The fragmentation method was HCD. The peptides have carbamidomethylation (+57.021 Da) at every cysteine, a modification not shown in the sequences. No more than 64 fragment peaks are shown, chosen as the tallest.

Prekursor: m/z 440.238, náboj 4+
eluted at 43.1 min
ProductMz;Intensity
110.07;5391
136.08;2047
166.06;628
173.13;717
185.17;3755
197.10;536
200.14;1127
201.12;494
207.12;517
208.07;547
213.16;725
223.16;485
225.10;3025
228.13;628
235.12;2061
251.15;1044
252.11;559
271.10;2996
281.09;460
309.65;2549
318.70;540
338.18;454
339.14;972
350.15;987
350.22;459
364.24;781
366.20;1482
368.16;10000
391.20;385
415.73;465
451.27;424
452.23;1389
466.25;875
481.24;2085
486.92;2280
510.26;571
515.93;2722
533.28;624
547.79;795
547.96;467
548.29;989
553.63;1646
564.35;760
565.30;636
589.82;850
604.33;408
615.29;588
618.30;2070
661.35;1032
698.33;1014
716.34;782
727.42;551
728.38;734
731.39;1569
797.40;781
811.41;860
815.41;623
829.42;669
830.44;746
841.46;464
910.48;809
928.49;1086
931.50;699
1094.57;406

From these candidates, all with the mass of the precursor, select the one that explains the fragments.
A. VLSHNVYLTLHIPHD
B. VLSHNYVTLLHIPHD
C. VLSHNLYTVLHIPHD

Answer: C (VLSHNLYTVLHIPHD). Matched b and y ions per candidate: 13 for A, 13 for B and 19 for C.

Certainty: 99%
Fragment annotation: H immonium 110.07, Y immonium 136.08, internal-LS-CO 173.13, a2 185.17, internal-SH-CO 197.10, internal-NL-CO 200.14, internal-LS 201.12, internal-PH-CO 207.12, b2 213.16, internal-LH-CO 223.16, internal-SH 225.10, internal-NL 228.13, internal-PH 235.12, internal-LH 251.15, internal-HN 252.11, y2 271.10, y5++ 309.65, internal-LSH 338.18, internal-SHN 339.14, y3-H2O 350.15, internal-VLH 350.22, internal-LHI 364.24, y6++ 366.20, y3 368.16, internal-NLY 391.20, y7++ 415.73, internal-TVLH 451.27, internal-LSHN 452.23, y8++ 466.25, y4 481.24, y12+++ 486.92, y13+++ 515.93, y9++ 547.79, y9++ isotope 548.29, y14+++ 553.63, y10++ 604.33, y5 618.30, y11++ 661.35, y6 731.39, b8-H2O 910.48, b8 928.49, y8 931.50, y9 1094.57